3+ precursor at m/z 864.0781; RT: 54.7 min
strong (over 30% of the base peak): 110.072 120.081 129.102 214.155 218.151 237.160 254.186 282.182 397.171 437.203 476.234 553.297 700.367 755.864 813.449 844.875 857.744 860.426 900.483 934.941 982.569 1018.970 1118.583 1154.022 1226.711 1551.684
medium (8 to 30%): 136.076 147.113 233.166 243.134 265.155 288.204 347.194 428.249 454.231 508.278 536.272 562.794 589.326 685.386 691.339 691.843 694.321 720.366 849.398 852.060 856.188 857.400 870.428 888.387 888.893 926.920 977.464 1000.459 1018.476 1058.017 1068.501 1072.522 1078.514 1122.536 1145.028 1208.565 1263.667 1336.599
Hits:
* [Acetyl]-QIGDVFISHSQEETQEMLEEAK - good, 90%
Modifications: acetylation on the N-terminus
Molecular formula: C110H172N28O42S
Calculated mass: 2589.1905 Da
Precursor mass error: +8.5 ppm
Intensity explained: 32%
Cleavages seen: 15 of 21
Source protein: Prefoldin subunit 4 (PFDN4, Q9NQP4)
Protein's organism: Homo sapiens
Order not shown by the fragments: Q1-I2, G3-V5, F6-I7, S10-Q11
Explained peaks: y20(2+) 1154.022 | imm H 110.072 | y2 218.151 | y4 476.234 | y17(2+) iso1 1018.970 | y13 1551.684 | y1-18 129.102 | y14(2+) 844.875 | imm F 120.081 | y1 147.113 | y9 1078.514 | y8 977.464 | y15(2+) iso1 888.893 | y6 720.366 | y17(2+) 1018.476 | y3 347.194 | y5 589.326 | b16-18(2+) 926.920 | y15(2+) 888.387 | y20-18(2+) 1145.028 | y7 849.398 | y11 1336.599

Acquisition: Source species: Homo sapiens. Ion dissociation was performed by HCD.